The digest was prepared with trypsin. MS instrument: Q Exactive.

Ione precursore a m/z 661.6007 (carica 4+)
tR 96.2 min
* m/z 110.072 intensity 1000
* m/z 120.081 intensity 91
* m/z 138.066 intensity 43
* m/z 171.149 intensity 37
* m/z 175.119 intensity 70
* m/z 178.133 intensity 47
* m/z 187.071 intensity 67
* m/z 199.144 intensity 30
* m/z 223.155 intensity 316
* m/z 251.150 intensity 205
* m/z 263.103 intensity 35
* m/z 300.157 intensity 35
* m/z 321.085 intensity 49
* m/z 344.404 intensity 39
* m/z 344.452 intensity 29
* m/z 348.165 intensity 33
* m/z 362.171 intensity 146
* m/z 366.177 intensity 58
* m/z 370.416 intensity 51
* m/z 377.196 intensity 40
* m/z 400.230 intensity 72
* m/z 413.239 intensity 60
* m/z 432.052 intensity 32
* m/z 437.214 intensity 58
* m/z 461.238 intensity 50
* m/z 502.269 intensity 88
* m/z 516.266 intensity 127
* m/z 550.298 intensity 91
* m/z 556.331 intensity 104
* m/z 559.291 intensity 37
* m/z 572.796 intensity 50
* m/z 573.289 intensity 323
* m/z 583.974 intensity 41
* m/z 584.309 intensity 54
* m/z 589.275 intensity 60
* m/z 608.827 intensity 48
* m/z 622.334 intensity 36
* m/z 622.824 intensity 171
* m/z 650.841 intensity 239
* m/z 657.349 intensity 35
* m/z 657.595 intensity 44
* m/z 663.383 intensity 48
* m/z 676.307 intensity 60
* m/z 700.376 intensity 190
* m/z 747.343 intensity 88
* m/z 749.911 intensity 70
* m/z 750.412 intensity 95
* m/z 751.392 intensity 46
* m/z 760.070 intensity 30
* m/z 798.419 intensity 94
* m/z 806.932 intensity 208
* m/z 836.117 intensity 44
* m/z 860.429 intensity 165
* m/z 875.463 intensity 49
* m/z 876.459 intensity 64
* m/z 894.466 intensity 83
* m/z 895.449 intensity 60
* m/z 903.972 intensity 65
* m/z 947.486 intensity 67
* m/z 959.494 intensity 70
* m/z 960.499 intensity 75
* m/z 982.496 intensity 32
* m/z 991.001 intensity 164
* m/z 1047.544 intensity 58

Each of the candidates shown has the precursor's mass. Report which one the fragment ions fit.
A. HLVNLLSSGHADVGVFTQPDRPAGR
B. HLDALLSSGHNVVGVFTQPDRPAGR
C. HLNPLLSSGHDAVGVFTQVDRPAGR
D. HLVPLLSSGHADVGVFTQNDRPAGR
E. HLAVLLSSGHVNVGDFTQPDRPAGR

HLDALLSSGHNVVGVFTQPDRPAGR (B). Matched b and y ions: 12 for A, 28 for B, 6 for C, 6 for D and 8 for E.

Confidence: high, 99%
Ion assignments:
- 175.119: y1
- 400.230: y4
- 556.331: y5
- 572.796: y10^2+
- 622.334: y11^2+
- 650.841: y12^2+
- 700.376: y13^2+
- 749.911: y14^2+
- 806.932: y15^2+
- 875.463: y16^2+
- 583.974: y16^3+
- 903.972: y17^2+
- 947.486: y18^2+
- 991.001: y19^2+
- 1047.544: y20^2+
- 760.070: y22^3+
- 798.419: y23^3+
- 836.117: y24^3+
- 251.150: b2
- 366.177: b3
- 437.214: b4
- 550.298: b5
- 663.383: b6
- 750.412: b7
- 894.466: b9
- 516.266: b10^2+
- 573.289: b11^2+
- 622.824: b12^2+
- 895.449: y17-NH3^2+
- 982.496: y19-NH3^2+
- 348.165: b3-H2O
- 876.459: b9-H2O
- 223.155: a2
- 657.349: p-NH3^4+
- 171.149: int VV-CO
- 187.071: int DA
- 199.144: int VV
- 300.157: int LDA
- 413.239: int LDAL
- 110.072: H immonium
- 120.081: F immonium
- 584.309: y16^3+ iso1
- 657.595: p-NH3^4+ iso1